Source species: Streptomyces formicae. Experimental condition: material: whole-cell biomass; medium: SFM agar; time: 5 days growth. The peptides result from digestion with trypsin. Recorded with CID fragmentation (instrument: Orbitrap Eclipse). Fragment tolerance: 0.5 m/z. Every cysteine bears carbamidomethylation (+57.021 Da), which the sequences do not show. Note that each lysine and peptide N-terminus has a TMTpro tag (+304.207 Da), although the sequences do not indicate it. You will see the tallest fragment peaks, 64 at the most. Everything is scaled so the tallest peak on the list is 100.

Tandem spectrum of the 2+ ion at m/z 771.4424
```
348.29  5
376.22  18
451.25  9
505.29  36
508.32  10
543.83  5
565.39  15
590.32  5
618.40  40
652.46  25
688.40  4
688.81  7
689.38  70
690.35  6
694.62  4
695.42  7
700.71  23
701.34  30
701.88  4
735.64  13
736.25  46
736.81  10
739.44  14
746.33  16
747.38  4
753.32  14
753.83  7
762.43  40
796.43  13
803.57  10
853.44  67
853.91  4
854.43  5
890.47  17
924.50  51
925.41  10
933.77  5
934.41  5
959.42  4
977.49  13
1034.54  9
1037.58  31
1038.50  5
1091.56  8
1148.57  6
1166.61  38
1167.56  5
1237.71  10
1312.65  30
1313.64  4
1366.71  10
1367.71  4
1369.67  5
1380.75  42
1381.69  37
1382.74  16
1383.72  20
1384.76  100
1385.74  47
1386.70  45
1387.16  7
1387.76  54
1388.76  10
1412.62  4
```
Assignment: AELAGGSSGGK 99%
PTMs: only the fixed ones; Chemical formula: C53[13C]14H114N14[15N]4O22; Calculated monoisotopic mass: 1540.8706 Da; Backbone bonds with an ion: 10 of 10; Stretches of unproven order: none
Interpreted peaks:
348.29  a1
376.22  b1
451.25  y1
505.29  b2
508.32  y2
565.39  y3
590.32  a3
618.40  b3
652.46  y4
689.38  b4
690.35  b4 iso1
739.44  y5
746.33  b5
747.38  b5 iso1
762.43  p-H2O++
796.43  y6
803.57  b6
853.44  y7
890.47  b7
924.50  y8
925.41  y8 iso1
959.42  b8-H2O
977.49  b8
1034.54  b9
1037.58  y9
1038.50  y9 iso1
1091.56  b10
1148.57  y10-H2O
1166.61  y10
1167.56  y10 iso1